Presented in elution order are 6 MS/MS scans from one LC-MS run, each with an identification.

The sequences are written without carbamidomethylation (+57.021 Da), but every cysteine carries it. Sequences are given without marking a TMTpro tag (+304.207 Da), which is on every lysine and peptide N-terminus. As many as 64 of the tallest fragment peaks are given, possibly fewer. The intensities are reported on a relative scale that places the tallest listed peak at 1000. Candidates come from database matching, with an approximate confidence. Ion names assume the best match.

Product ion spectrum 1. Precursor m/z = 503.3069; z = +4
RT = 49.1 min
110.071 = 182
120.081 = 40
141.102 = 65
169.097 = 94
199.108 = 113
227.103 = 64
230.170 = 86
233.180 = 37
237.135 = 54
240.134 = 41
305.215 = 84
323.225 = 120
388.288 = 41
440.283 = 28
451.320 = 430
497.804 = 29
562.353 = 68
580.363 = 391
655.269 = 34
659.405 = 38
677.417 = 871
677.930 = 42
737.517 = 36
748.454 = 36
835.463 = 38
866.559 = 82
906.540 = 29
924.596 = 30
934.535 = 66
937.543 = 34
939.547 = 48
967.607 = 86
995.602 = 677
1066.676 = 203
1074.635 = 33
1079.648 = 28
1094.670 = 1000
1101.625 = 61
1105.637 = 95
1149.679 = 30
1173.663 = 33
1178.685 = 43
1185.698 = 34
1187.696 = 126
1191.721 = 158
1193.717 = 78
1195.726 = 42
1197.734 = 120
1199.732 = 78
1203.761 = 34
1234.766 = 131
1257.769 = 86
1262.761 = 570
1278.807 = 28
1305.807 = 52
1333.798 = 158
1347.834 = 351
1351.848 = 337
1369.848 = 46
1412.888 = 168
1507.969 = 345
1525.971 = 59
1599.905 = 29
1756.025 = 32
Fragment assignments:
m/z 141.10: internal PA-CO
m/z 169.10: internal PA
m/z 199.11: internal PE-CO
m/z 227.10: internal PE
m/z 240.13: internal PAA
m/z 305.22: whole tag
m/z 451.32: y1+
m/z 562.35: y2-H2O+
m/z 580.36: y2+
m/z 659.41: y3-H2O+
m/z 677.42: y3+
m/z 737.52: b1+
m/z 748.45: y4+
m/z 866.56: b2+
m/z 967.61: a3+
m/z 995.60: b3+
m/z 1066.68: a4+
m/z 1094.67: b4+
m/z 1191.72: b5+
m/z 1234.77: a6+
m/z 1262.76: b6+
m/z 1305.81: a7+
m/z 1333.80: b7+
Putative peptide: KEEVPAAPEK (almost certain, 99%)
Elemental formula: C72[13C]21H155N15[15N]6O26
Share of listed intensity explained: 63%
Cleavages seen: 9 of 9

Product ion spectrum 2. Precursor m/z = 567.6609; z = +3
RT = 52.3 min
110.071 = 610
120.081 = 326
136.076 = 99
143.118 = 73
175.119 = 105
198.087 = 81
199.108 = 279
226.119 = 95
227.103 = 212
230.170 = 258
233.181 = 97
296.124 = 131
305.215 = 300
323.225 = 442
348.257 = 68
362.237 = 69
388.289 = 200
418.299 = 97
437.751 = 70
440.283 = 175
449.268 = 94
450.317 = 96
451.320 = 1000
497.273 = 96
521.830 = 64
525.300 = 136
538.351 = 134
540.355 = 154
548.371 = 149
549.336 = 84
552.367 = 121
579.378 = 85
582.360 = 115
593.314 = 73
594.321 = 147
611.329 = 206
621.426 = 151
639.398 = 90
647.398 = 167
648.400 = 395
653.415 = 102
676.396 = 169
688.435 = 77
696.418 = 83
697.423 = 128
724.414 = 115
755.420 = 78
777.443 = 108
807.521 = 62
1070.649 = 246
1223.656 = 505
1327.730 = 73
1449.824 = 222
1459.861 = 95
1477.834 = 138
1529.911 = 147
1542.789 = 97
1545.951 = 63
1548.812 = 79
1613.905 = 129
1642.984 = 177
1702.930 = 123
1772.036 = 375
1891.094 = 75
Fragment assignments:
m/z 305.22: whole tag
m/z 362.24: b1+
m/z 449.27: b2+
m/z 451.32: y1+
m/z 538.35: y2+
m/z 639.40: y3+
m/z 648.40: a4+
m/z 676.40: b4+
m/z 777.44: b5+
Putative peptide: GSVQTGLDTSK (almost certain, 99%)
Elemental formula: C60[13C]14H127N15[15N]4O25
Share of listed intensity explained: 22%
Cleavages seen: 7 of 10

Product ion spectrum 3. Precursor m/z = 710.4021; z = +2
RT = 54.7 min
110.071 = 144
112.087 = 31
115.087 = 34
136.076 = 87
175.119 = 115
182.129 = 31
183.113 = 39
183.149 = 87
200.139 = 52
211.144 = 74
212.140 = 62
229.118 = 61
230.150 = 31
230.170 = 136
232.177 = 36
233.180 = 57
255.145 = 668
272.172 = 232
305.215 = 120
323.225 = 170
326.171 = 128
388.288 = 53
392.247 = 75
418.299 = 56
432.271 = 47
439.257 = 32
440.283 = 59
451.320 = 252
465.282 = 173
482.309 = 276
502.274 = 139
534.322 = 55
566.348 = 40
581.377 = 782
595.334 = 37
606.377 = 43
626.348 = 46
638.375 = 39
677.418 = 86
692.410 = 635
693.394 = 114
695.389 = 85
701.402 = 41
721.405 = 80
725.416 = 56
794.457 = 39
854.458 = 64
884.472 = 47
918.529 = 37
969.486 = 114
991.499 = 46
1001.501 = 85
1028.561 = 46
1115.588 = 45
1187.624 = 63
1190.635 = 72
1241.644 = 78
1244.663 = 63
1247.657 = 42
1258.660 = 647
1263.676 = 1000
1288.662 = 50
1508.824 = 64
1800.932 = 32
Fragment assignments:
m/z 305.22: whole tag
m/z 392.25: b1+
m/z 451.32: y1+
m/z 566.35: y2+
m/z 626.35: b3+
m/z 695.39: y3+
m/z 701.40: p-H2O++
m/z 725.42: b4+
m/z 794.46: y4+
m/z 854.46: b5+
m/z 969.49: b6+
m/z 1028.56: y6+
Putative peptide: SSFVEDK (highly likely, 90%)
Elemental formula: C51[13C]14H104N10[15N]4O20
Share of listed intensity explained: 12%
Cleavages seen: 5 of 6

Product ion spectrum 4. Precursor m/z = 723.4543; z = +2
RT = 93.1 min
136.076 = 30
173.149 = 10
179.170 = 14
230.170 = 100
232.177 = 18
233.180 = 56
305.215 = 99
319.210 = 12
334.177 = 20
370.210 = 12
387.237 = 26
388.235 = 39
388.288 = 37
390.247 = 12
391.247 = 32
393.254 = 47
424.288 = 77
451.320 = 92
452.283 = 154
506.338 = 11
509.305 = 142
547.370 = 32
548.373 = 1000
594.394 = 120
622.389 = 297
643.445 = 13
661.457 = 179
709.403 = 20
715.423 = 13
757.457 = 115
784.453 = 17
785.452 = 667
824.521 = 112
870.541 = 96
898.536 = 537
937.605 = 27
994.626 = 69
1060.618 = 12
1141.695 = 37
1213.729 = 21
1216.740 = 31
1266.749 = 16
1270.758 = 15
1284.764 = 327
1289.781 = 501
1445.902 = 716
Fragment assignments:
m/z 136.08: imm Y
m/z 305.22: whole tag
m/z 334.18: internal GLY
m/z 424.29: a1+
m/z 451.32: y1+
m/z 452.28: b1+
m/z 509.31: b2+
m/z 548.37: y2+
m/z 594.39: a3+
m/z 622.39: b3+
m/z 643.45: y3-H2O+
m/z 661.46: y3+
m/z 757.46: a4+
m/z 785.45: b4+
m/z 824.52: y4+
m/z 870.54: a5+
m/z 898.54: b5+
m/z 937.61: y5+
m/z 994.63: y6+
m/z 1445.90: p+
Putative peptide: FGLYLPK (almost certain, 99%)
Elemental formula: C59[13C]14H114N10[15N]4O15
Share of listed intensity explained: 76%
Cleavages seen: 6 of 6

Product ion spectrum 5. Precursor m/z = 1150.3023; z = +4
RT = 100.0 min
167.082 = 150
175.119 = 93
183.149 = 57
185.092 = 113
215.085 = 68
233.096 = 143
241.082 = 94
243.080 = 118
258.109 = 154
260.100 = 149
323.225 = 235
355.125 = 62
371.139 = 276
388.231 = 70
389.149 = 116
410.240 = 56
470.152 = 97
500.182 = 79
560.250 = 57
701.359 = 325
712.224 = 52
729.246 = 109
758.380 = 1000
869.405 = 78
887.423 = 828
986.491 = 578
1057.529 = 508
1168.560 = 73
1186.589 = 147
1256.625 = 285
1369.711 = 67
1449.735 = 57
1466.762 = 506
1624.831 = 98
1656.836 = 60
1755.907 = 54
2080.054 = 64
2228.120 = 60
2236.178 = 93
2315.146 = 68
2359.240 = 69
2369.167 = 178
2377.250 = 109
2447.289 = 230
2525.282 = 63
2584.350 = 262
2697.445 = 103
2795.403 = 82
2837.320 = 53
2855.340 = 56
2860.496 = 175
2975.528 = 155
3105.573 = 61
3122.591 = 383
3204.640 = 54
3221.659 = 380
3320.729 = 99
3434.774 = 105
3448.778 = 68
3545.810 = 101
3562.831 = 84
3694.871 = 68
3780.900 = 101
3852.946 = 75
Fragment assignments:
m/z 167.08: internal PS-H2O
m/z 175.12: y1+
m/z 185.09: internal PS
m/z 258.11: internal QE
m/z 371.14: internal MQE-H2O
m/z 388.23: y3+
m/z 389.15: internal MQE
m/z 410.24: internal PLAQ
m/z 701.36: y6+
m/z 758.38: y7+
m/z 869.41: y8-H2O+
m/z 887.42: y8+
m/z 986.49: y9+
m/z 1057.53: y10+
m/z 1168.56: y11-NH3+
m/z 1256.63: y12+
m/z 1369.71: y13+
m/z 1449.74: y14-NH3+
m/z 1466.76: y14+
m/z 1624.83: y16+
Putative peptide: EMQENDASMQNVVFDYLHATAFQGTPLAQAVEGPSENVR (highly likely, 90%)
Elemental formula: C192[13C]7H306N52[15N]2O67S2
Share of listed intensity explained: 52%
Cleavages seen: 11 of 38

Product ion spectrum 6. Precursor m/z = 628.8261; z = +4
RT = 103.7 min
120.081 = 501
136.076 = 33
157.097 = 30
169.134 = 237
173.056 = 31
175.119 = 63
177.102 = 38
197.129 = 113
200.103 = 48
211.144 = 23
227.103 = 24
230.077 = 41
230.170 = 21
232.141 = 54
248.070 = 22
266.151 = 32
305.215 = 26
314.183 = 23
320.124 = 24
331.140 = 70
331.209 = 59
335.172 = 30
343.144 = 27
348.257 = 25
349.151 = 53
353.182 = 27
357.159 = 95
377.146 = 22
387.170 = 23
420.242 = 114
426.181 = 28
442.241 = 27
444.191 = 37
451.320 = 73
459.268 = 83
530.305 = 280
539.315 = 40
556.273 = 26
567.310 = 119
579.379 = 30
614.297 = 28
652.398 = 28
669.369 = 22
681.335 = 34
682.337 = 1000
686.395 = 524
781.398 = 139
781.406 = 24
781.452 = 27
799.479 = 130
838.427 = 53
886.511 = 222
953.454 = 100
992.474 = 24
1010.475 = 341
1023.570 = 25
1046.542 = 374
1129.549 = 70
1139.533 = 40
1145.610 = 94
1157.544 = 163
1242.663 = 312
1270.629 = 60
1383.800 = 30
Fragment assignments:
m/z 120.08: imm F
m/z 157.10: internal VG
m/z 169.13: internal PV-CO
m/z 173.06: internal GD
m/z 175.12: y1+
m/z 197.13: internal PV
m/z 200.10: internal AQ
m/z 211.14: internal IP
m/z 230.08: internal GDG
m/z 232.14: y2+
m/z 248.07: internal CS
m/z 305.22: whole tag
m/z 314.18: y3-NH3+
m/z 320.12: internal DGF
m/z 331.21: y3+
m/z 357.16: internal PVC
m/z 377.15: internal GDGF
m/z 420.24: b1+
m/z 442.24: y4-NH3+
m/z 444.19: internal PVCS
m/z 459.27: y4+
m/z 530.31: y5+
m/z 539.32: a2+
m/z 567.31: b2+
m/z 614.30: internal PVCSLG
m/z 669.37: y7-NH3+
m/z 682.34: b3+
m/z 686.40: y7+
m/z 781.41: b4+
m/z 799.48: y8+
m/z 838.43: b5+
m/z 886.51: y9+
m/z 953.45: b6+
m/z 992.47: b7-H2O+
m/z 1010.48: b7+
m/z 1046.54: y10+
m/z 1129.55: a8+
m/z 1139.53: b8-H2O+
m/z 1145.61: y11+
m/z 1157.54: b8+
m/z 1242.66: y12+
m/z 1270.63: b9+
Putative peptide: DFDVGDGFIPVCSLGVAQVGR (almost certain, 99%)
Elemental formula: C105[13C]7H175N27[15N]2O34S
Share of listed intensity explained: 87%
Cleavages seen: 19 of 20

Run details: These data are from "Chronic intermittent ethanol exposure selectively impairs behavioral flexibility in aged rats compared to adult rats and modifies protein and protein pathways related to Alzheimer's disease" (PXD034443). The sample comes from Rattus norvegicus. The sample: material: hippocampus; time: young adult (8 weeks old at start); tmt mix: ethanol gavage and water gavage rats; fraction: 2. Protein digestion was performed with trypsin. Note that the instrument was Q Exactive HF.